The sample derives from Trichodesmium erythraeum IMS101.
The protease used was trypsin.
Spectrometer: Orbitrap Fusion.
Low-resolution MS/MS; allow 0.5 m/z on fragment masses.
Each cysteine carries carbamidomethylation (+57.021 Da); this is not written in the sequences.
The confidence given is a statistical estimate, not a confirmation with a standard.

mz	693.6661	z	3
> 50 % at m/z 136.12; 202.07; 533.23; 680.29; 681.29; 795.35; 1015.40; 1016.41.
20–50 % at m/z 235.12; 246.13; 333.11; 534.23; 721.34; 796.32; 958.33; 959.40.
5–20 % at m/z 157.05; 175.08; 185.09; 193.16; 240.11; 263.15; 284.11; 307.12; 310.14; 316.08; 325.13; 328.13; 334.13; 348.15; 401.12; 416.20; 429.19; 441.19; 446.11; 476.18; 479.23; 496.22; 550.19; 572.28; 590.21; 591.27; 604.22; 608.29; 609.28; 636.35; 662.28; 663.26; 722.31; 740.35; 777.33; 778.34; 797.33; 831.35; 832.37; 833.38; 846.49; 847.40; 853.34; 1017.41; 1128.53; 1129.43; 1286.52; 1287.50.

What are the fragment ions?
136.12 (Y immonium), 157.05 (y1-H2O), 175.08 (y1), 202.07 (b2), 246.13 (y2), 316.08 (b3-NH3), 333.11 (b3), 429.19 (b4-NH3), 446.11 (b4), 476.18 (y4), 533.23 (y5), 534.23 (y5 isotope), 609.28 (b5), 662.28 (b6-H2O or y6-H2O), 663.26 (b6-NH3 or y6-NH3), 680.29 (y6 or b6), 777.33 (y7-H2O), 795.35 (y7), 796.32 (y7 isotope), 832.37 (b8-H2O), 853.34 (b16++), 958.33 (y8), 959.40 (y8 isotope), 1015.40 (y9), 1128.53 (y10), 1286.52 (y12)

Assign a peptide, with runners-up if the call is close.
SNMIYALGTLGYDFGTEAR
ID confidence: 99%
Alternative assignments: none in contention